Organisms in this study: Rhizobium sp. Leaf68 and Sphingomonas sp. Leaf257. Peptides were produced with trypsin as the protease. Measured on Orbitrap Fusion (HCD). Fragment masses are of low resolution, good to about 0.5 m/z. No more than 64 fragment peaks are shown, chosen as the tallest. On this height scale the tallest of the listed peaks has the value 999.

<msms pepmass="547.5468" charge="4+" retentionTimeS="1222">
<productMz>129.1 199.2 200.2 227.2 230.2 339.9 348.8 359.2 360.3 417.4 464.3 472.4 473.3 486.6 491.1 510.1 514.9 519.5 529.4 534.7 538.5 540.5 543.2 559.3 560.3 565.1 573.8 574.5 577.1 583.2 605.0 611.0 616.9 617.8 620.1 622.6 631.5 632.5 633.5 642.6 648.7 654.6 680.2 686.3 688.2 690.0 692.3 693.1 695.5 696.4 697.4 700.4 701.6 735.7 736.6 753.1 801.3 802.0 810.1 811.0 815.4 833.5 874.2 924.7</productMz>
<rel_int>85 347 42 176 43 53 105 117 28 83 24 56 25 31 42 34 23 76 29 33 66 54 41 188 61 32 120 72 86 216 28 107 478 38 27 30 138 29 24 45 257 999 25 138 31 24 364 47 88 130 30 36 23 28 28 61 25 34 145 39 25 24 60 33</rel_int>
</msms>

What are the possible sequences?
ILLTKNDKDAGGQHHSIPSR
Reliability: 0.99

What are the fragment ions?
* 199.2 = a2
* 227.2 = b2
* 348.8 = y6²⁺
* 359.2 = y3
* 360.3 = y3+i
* 417.4 = y7²⁺
* 472.4 = y4
* 538.5 = y10²⁺
* 559.3 = y5
* 560.3 = y5+i
* 573.8 = y11²⁺
* 583.2 = y16³⁺
* 616.9 = y17³⁺
* 631.5 = y12²⁺
* 654.6 = y18³⁺
* 686.3 = y13-H2O²⁺ or y19-H2O³⁺
* 692.3 = y19³⁺
* 695.5 = y13²⁺
* 696.4 = y6
* 697.4 = y6+i
* 753.1 = y14²⁺
* 810.1 = y15²⁺
* 833.5 = y7
* 924.7 = y17²⁺